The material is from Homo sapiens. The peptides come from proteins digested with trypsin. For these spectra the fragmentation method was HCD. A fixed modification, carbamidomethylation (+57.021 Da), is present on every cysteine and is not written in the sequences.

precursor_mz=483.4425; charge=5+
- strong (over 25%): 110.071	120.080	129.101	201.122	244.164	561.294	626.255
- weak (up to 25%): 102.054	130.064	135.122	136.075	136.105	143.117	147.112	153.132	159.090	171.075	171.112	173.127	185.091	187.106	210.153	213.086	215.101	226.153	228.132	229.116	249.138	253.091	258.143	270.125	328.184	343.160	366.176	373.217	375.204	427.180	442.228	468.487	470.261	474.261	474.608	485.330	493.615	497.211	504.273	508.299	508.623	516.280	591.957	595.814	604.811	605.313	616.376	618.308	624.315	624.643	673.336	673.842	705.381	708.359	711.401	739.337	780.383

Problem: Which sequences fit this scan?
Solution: VDINTPDVDVHGPDWHLKMPK (confident, 99%)

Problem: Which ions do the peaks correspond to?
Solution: 110.071 -> H immonium; 129.101 -> y1-H2O; 147.112 -> y1; 159.090 -> W immonium; 187.106 -> a2; 215.101 -> b2; 226.153 -> y2-H2O; 244.164 -> y2; 328.184 -> b3; 343.160 -> DIN internal; 375.204 -> y3; 427.180 -> PDVD internal; 442.228 -> b4; 470.261 -> y7++; 591.957 -> y15+++; 604.811 -> y10++; 605.313 -> y10++ 13C; 616.376 -> y5; 624.315 -> y16+++; 673.336 -> y11++; 673.842 -> y11++ 13C; 780.383 -> y13++